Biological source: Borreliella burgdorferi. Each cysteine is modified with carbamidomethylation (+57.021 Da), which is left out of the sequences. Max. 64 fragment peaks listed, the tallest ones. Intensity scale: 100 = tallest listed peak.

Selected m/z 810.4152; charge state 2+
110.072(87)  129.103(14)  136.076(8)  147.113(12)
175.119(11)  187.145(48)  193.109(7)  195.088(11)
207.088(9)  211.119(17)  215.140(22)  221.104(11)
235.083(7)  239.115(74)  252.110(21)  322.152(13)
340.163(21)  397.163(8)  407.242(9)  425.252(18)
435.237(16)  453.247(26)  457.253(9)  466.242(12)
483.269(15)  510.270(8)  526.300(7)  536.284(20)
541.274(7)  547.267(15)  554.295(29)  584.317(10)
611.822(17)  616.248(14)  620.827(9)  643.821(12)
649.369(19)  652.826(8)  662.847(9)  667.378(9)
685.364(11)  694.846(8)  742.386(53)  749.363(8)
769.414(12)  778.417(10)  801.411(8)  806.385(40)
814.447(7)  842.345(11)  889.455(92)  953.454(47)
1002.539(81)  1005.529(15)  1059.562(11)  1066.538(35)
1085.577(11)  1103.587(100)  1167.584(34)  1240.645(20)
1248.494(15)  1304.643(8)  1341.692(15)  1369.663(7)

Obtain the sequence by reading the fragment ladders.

The precursor ion (m/z 810.4152, charge 2+) has a neutral mass of 1618.816 Da.

Starting from water plus a proton (19.018), the y series reads from the C-terminus:
y1 175.119: +156.101 = R
y(n) 547.267: +372.148 = perhaps W + W
y(n) 749.363: +202.096 = possibly A + M, or T + T (order not shown)
y(n) 806.385: +57.022 = G
y(n) 953.454: +147.069 = F
y(n) 1066.538: +113.084 = L/I
y(n) 1167.584: +101.046 = T
y(n) 1304.643: +137.059 = H
Between the last y ion and the whole peptide (MH+): 315.18 = unidentified residues

Starting from a proton (1.007), the b series reads from the N-terminus:
b2 215.140: +214.133 = possibly L/I + T (order not shown)
b4 453.247: +238.107 = possibly H + T (order not shown)
b5 554.295: +101.048 = T
b6 667.378: +113.083 = L/I
b7 814.447: +147.069 = F

The complement of y 1304.643 lies 101.05 from b 215.140: T

Result: {214.133}THTLFG{202.096}{372.148}R, incomplete where a mass is shown. Leu and Ile weigh the same, so both are written L.

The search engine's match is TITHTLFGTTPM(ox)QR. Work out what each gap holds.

The gap of 214.133 is TI, calculated 214.132.
The gap of 202.096 is TT, calculated 202.095.
The gap of 372.148 is PM(ox)Q, calculated 372.147.
The peptide's calculated mass is 1618.814 Da.

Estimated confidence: confident, 99%
Peaks accounted for:
| m/z | ion |
|---|---|
| 110.07 | imm(H) |
| 175.12 | y1 |
| 187.15 | a2 |
| 215.14 | b2 |
| 322.15 | internal THT-H2O |
| 340.16 | internal THT |
| 425.25 | a4 |
| 435.24 | b4-H2O |
| 453.25 | b4 |
| 483.27 | y4-CH4SO |
| 526.30 | a5 |
| 536.28 | b5-H2O |
| 547.27 | y4 |
| 554.30 | b5 |
| 584.32 | y5-CH4SO |
| 620.83 | y11-CH4SO^2+ |
| 643.82 | y11-H2O^2+ |
| 649.37 | b6-H2O |
| 652.83 | y11^2+ |
| 667.38 | b6 |
| 685.36 | y6-CH4SO |
| 742.39 | y7-CH4SO |
| 749.36 | y6 |
| 778.42 | precursor-CH4SO^2+ |
| 801.41 | precursor-H2O^2+ |
| 806.39 | y7 |
| 814.45 | b7 |
| 889.46 | y8-CH4SO |
| 953.45 | y8 |
| 1002.54 | y9-CH4SO |
| 1066.54 | y9 |
| 1103.59 | y10-CH4SO |
| 1167.58 | y10 |
| 1240.65 | y11-CH4SO |
| 1304.64 | y11 |
| 1341.69 | y12-CH4SO |